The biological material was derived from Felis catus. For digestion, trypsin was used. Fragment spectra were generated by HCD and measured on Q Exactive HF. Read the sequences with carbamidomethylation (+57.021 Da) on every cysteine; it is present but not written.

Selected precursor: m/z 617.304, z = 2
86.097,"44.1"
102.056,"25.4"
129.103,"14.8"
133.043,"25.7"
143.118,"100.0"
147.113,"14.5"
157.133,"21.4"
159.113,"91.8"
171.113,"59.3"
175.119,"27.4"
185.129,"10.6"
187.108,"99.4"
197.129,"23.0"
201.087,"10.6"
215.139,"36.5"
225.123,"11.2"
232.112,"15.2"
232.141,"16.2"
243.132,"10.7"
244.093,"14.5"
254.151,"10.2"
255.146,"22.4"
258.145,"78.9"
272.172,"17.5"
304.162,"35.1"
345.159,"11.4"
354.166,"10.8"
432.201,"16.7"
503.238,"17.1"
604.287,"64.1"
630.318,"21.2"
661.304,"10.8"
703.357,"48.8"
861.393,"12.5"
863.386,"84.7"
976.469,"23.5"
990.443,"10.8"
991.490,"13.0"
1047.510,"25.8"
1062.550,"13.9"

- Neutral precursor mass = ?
  From (m/z − 1.00728) × 2 we get 1232.593 Da.

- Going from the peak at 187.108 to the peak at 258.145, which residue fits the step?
  The residue mass of alanine (A) is 71.037, which matches the gap of 71.037.

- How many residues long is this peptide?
  The peptide is 11 residues long.

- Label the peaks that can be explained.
  m/z 86.097: imm L/I
m/z 133.043: imm C(cam)
m/z 143.118: internal VA-CO
m/z 157.133: internal AL-CO
m/z 159.113: a2
m/z 171.113: internal VA
m/z 175.119: y1
m/z 185.129: internal AL
m/z 187.108: b2
m/z 255.146: y2-NH3
m/z 258.145: b3
m/z 272.172: y2
m/z 345.159: internal ALC
m/z 432.201: y3
m/z 503.238: y4
m/z 604.287: y5
m/z 703.357: y6
m/z 863.386: y7
m/z 976.469: y8
m/z 1047.510: y9

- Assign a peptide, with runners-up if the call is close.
  SVALCVTACPR (prob. 99%)

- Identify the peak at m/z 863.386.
  For m/z 863.386, the assignment is y7: the last 7 residues (CVTACPR), charge 1+.

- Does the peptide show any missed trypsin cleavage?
  No missed cleavages.

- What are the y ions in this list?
  y1, y2, y3, y4, y5, y6, y7, y8 and y9.

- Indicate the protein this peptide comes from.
  Choline transporter-like protein (SLC44A1, A0ABI7WSL5), residues 68 to 78.